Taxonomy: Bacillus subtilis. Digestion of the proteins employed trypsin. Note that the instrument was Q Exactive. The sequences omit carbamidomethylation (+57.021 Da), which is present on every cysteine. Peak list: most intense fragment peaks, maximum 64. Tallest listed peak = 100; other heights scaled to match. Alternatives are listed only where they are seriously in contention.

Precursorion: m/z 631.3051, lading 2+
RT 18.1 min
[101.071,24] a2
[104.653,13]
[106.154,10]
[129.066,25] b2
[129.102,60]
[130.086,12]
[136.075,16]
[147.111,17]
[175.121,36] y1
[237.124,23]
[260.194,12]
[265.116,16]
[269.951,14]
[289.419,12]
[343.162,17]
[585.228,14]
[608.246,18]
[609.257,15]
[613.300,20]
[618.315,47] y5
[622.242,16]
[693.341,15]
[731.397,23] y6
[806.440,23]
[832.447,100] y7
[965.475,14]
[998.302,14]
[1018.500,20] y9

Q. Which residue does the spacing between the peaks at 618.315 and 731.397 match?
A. The two peaks differ by 113.082; this matches leucine or isoleucine (L/I), residue mass 113.084.

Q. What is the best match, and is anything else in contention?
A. GADGETIDQISR
Estimated probability: 99%
Also possible: none found

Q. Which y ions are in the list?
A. y1, y5, y6, y7 and y9.

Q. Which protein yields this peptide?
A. Thymidylate synthase 2 (thyA2, P11044), residues 103 to 114.

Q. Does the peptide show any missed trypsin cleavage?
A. No missed cleavages.